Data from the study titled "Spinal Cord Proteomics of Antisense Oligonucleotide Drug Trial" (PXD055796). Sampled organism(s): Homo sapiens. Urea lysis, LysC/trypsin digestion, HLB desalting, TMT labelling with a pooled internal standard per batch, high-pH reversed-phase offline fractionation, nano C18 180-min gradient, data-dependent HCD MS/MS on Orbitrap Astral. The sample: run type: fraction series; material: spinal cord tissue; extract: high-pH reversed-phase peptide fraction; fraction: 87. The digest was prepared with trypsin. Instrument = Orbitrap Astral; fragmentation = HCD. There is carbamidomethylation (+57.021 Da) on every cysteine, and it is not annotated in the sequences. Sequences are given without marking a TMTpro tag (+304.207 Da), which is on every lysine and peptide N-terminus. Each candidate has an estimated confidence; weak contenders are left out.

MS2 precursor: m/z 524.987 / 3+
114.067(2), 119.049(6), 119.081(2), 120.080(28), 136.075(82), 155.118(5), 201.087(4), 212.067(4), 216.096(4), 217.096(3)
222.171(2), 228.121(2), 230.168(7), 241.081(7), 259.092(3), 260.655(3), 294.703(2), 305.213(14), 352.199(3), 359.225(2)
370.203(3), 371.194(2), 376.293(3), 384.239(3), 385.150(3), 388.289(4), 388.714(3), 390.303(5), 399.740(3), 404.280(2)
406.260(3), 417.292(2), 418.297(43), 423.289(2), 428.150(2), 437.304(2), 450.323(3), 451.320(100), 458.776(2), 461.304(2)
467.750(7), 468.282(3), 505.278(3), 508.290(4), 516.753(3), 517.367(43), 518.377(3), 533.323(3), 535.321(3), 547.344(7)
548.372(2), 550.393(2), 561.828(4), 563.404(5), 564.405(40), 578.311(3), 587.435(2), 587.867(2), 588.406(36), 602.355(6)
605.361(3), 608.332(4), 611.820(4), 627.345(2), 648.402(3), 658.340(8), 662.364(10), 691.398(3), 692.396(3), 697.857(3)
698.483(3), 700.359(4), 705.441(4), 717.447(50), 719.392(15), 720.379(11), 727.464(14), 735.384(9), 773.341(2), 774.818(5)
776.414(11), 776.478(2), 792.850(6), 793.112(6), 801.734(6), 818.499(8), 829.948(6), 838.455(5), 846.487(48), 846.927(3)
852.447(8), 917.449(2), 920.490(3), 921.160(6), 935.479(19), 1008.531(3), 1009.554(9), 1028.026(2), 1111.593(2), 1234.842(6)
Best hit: LVAEEYLK (99%)
Molecular formula: C61[13C]14H123N11[15N]4O20
Intensity explained: 57%
Bonds covered: 7 of 7
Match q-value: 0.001
Protein's organism: Homo sapiens
Ion assignments: immonium Y (136.075), internal AE (201.087), internal EE-H2O (241.081), internal EE (259.092), tag ion (305.213), a1 (390.303), b1 (418.297), y1 (451.320), b2 (517.367), y2 (564.405), b3 (588.406), b4 (717.447), y3 (727.464), a5 (818.499), b5 (846.487), b6 (1009.554)